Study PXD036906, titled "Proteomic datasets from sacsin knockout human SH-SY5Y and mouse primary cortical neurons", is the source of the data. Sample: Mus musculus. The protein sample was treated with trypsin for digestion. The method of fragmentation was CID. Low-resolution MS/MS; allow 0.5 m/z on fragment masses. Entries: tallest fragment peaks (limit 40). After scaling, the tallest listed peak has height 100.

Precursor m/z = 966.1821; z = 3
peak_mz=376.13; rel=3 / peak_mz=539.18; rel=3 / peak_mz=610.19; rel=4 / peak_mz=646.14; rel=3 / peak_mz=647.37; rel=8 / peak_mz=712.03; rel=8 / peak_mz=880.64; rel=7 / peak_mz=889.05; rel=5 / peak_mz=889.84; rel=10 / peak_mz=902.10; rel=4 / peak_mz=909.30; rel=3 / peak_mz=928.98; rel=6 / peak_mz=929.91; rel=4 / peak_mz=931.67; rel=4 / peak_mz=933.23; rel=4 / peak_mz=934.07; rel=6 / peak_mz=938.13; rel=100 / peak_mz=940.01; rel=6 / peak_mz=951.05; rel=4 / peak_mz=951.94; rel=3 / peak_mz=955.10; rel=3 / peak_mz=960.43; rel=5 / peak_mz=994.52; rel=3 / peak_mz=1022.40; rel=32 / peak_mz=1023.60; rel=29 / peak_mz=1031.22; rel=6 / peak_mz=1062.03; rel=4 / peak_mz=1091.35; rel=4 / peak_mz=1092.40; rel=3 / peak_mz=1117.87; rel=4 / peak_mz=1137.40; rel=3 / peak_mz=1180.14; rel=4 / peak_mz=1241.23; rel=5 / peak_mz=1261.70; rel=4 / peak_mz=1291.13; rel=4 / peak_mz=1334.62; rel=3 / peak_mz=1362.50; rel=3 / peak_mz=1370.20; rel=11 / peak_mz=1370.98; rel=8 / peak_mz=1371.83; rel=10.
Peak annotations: b15++ (938.13), y7 (1022.40), y9++ (647.37), b8 (1031.22), y20++ (1241.23), y14++ (933.23), b7 (902.10), y17++ (1062.03), y3 (610.19), b16++ (994.52), y1 (376.13), y8 (1137.40), y6 (909.30), y2 (539.18), b4 (646.14)
Assignment: (+229.16)-SVTEQGAELSNEERN(+0.98)LLSVAYK(+229.16)
How sure: fairly confident
Close rivals: n/a
Modifications: a TMT 6/10/11-plex tag on the N-terminus, deamidation on N15 and a TMT 6/10/11-plex tag on K22; Molecular formula: C119[13C]8H208N30[15N]2O44; Calculated mass: 2895.5231 Da; Precursor error: +0.5 ppm; Explained intensity: 54%; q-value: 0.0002; Residues the ladder does not order: S1-V2, T3-E4, G6-A7, L9-E13, L17-V19